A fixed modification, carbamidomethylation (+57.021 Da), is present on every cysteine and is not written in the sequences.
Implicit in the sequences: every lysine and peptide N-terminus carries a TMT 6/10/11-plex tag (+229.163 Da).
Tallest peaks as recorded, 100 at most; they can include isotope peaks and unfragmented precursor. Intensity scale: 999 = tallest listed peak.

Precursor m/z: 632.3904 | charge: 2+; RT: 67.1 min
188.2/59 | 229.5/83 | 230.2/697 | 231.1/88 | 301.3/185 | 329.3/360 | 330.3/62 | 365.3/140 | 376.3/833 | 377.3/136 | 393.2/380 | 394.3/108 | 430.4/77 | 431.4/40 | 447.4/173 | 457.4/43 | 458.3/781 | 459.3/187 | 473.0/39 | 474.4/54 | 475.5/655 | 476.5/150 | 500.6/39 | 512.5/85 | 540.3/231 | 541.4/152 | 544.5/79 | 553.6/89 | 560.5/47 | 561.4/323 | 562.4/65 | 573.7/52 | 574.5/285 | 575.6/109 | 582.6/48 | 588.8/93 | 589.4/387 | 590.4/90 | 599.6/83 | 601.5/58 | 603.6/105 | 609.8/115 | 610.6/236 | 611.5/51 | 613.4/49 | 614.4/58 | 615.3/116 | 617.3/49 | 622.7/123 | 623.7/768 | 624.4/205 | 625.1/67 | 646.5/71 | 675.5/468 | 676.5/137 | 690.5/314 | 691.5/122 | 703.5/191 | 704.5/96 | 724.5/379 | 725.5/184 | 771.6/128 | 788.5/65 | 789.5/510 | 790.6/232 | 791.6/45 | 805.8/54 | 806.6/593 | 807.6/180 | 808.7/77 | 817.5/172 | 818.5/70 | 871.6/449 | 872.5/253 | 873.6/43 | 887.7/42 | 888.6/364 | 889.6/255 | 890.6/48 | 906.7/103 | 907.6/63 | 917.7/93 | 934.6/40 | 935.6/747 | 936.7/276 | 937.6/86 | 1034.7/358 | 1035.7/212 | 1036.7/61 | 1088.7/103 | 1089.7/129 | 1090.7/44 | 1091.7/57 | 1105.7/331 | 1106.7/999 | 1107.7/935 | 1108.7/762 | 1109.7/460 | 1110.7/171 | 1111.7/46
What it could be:
- VEMTVVK: 0.99
PTMs: only the fixed ones
Chemical formula: C51[13C]8H104N10[15N]2O15S
Calculated monoisotopic mass: 1262.7674 Da
Mass error: -0.9 ppm
Explained intensity: 45%
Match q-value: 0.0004
From protein: Pyruvate kinase (Synpcc7942_0098, Q31S39)
Residues: 134-140
Protein's organism: Synechococcus elongatus
Measured neutral mass: 1262.766 Da
Fragment matches: 376.3 (y1); 458.3 (b2); 623.7 (precursor-H2O²⁺); 935.6 (y6); 475.5 (y2); 806.6 (y5); 789.5 (b5); 675.5 (y4); 589.4 (b3); 888.6 (b6); 329.3 (b1); 561.4 (a3); 690.5 (b4); 574.5 (y3); 936.7 (y6 iso1); 889.6 (b6 iso1); 790.6 (b5 iso1); 459.3 (b2 iso1); 301.3 (a1); 807.6 (y5 iso1); 476.5 (y2 iso1); 676.5 (y4 iso1); 377.3 (y1 iso1); 691.5 (b4 iso1); 575.6 (y3 iso1); 590.4 (b3 iso1); 430.4 (a2); 788.5 (y5-H2O); 457.4 (y2-H2O)

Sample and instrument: The sample was taken from Synechococcus elongatus PCC 7942 = FACHB-805. The sample: strain: PCC 7942; time: dusk; extract: soluble supernatant fraction. Enzyme used for proteolysis: trypsin. Setup: Orbitrap Fusion Lumos, CID. Low-resolution MS/MS; allow 0.5 m/z on fragment masses.